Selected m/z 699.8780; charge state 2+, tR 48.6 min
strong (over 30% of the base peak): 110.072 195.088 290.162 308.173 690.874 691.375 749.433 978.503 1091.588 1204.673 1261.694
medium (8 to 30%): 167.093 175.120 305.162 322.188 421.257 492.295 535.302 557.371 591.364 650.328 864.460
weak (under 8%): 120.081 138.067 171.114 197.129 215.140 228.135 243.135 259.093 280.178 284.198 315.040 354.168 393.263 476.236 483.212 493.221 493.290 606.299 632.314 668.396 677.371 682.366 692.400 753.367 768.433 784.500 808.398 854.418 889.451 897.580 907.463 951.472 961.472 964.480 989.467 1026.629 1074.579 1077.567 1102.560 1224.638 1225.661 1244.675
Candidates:
1. HGLLNDGTVGIFR - very high, 99%
Modifications: none
Molecular formula: C62H99N19O18
Explained intensity: 88%
From protein: Protein zyg-11 homolog B (ZYG11B, Q9C0D3)
Position in protein: 65-77
Observed mass: 1397.741 Da
Order not fixed by the main ion series: G7-T8
Interpreted peaks: 110.072 = immonium H | 120.081 = immonium F | 167.093 = a2 | 171.114 = int(GL) | 175.120 = y1 | 195.088 = b2 | 228.135 = int(LN) | 280.178 = a3 | 284.198 = int(GLL) | 290.162 = b3-H2O | 305.162 = y2-NH3 | 308.173 = b3 | 322.188 = y2 | 393.263 = a4 | 421.257 = b4 | 492.295 = y4 | 535.302 = b5 | 591.364 = y5 | 632.314 = b6-H2O | 650.328 = b6 | 690.874 = parent-H2O^2 | 691.375 = parent-H2O^2 iso1 | 749.433 = y7 | 808.398 = b8 | 864.460 = y8 | 889.451 = b9-H2O | 907.463 = b9 | 961.472 = y9-NH3 | 964.480 = b10 | 978.503 = y9 | 1077.567 = b11 | 1091.588 = y10 | 1204.673 = y11 | 1224.638 = b12 | 1244.675 = y12-NH3 | 1261.694 = y12

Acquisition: Sampled organism(s): Homo sapiens. Fragmentation: HCD.